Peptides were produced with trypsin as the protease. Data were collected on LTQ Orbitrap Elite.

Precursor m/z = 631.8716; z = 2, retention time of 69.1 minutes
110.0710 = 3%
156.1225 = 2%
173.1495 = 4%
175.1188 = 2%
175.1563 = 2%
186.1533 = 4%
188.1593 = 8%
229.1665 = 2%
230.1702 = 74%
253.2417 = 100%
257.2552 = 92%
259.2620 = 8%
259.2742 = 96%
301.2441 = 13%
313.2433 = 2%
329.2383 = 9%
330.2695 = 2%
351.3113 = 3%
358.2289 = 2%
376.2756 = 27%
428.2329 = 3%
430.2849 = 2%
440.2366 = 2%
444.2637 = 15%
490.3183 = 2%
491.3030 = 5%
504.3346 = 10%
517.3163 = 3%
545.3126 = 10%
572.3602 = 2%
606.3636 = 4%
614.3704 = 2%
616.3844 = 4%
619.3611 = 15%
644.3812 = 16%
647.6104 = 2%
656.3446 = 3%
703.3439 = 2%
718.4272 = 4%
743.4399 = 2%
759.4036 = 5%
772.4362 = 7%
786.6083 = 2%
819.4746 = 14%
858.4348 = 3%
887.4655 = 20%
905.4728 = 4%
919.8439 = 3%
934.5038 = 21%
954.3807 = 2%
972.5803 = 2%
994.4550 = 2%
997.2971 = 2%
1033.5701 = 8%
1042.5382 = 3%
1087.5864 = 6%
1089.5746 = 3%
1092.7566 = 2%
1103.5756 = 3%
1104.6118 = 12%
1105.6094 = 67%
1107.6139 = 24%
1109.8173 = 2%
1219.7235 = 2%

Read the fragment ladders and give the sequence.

The precursor ion at m/z 631.8716 carries charge 2+, so its neutral mass is 1261.729 Da.

y ions in order from the C-terminus, measured from water plus a proton (19.018):
y1 376.2756: +357.2578 = K(+229.16)
y2 491.3030: +115.0274 = D
y3 619.3611: +128.0581 = Q
y4 718.4272: +99.0661 = V
y5 819.4746: +101.0474 = T
y6 934.5038: +115.0292 = D
Subtract the last y ion from the whole peptide (MH+): 328.23 = V with the terminal +229.16

Stepping through the b ions from the N-terminus, beginning from a proton (1.007):
b1 329.2383: +328.2310 = V with the terminal +229.16
b2 444.2637: +115.0254 = D
b3 545.3126: +101.0489 = T
b4 644.3812: +99.0686 = V
b5 772.4362: +128.0550 = Q
b6 887.4655: +115.0293 = D
From the end of the b ladder to the whole peptide (MH+, less water): 357.26 = K(+229.16)

The matching sequence is [TMT6plex]-VDTVQDK[TMT6plex], which has a calculated mass of 1261.728 Da.

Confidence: almost certain
Annotated peaks: 230.1702 whole tag; 301.2441 a1; 329.2383 b1; 376.2756 y1; 444.2637 b2; 491.3030 y2; 517.3163 a3; 545.3126 b3; 616.3844 a4; 619.3611 y3; 644.3812 b4; 718.4272 y4; 772.4362 b5; 819.4746 y5; 887.4655 b6; 934.5038 y6